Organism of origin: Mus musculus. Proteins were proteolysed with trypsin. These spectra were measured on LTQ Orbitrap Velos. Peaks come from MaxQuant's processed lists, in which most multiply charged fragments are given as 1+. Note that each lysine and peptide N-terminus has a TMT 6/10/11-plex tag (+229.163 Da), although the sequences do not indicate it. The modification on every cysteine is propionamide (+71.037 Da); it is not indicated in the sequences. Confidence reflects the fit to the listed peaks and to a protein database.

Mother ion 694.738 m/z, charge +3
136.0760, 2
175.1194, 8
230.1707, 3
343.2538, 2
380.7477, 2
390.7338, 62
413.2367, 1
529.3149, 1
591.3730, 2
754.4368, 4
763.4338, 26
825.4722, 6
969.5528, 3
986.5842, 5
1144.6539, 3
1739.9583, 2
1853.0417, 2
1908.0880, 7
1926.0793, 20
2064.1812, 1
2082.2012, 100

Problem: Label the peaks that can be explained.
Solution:
136.0760,imm. Y
175.1194,y1
230.1707,intact tag
343.2538,b1
380.7477,y4++
529.3149,y7++
591.3730,b3
754.4368,b4
825.4722,b5
969.5528,y6-NH3
986.5842,y6
1144.6539,y8
1739.9583,y13
1908.0880,b13
2082.2012,p

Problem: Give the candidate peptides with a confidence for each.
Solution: LTFYALSAPEKLDR, secure

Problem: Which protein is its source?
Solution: Protein EFR3 homolog B (Efr3b, Q6ZQ18), residues 39 to 52.

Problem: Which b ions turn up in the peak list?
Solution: b1, b3, b4, b5 and b13.

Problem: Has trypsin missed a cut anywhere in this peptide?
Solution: After K11; 1 in total.

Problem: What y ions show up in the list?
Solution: y1, y4, y6, y7, y8 and y13.